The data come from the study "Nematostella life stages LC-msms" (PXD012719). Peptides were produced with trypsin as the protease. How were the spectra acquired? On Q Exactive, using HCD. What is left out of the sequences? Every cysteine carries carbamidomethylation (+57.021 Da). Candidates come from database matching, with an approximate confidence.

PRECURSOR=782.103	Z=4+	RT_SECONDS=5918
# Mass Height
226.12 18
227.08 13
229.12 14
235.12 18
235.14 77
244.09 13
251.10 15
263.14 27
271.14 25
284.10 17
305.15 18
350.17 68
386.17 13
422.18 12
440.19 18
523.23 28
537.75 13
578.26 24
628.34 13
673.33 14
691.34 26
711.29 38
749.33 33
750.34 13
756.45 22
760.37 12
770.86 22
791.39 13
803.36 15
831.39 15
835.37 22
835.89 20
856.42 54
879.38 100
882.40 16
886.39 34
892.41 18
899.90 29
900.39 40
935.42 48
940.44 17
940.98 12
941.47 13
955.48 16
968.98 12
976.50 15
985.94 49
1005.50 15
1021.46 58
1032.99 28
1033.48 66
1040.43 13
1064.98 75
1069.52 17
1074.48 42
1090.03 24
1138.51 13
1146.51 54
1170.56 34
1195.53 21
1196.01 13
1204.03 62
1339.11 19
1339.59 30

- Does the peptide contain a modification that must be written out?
  Modifications to report: none.

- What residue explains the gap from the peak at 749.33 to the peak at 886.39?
  The residue mass of histidine (H) is 137.06, which matches the gap of 137.06.

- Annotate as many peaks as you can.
  749.33 -> y7; 886.39 -> y8 +H; 770.86 -> y13++; 835.37 -> y14++ +E; 899.90 -> y15++ +E; 935.42 -> y16++ +A; 985.94 -> y17++ +T; 1021.46 -> y18++ +A; 1064.98 -> y19++ +S; 1146.51 -> y20++ +Y; 1204.03 -> y21++ +D; 1339.11 -> y24++ +GNV; 350.17 -> b3 +SVY; 1138.51 -> b11-NH3; 271.14 -> int VGN; 386.17 -> int GNVD; 900.39 -> y15++ isotope

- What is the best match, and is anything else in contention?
  SVYVGNVDYSATAEELEQHFHGCGSVNR, probability 0.99

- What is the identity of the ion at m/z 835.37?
  The ion at m/z 835.37 is y14++, corresponding to the last 14 residues (ELEQHFHGCGSVNR), charge 2+.

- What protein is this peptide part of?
  RRM domain-containing protein (NEMVEDRAFT_v1g89518, A7RPZ7), residues 41 to 68.

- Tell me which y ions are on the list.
  y7, y8, y13, y14, y15, y16, y17, y18, y19, y20, y21 and y24.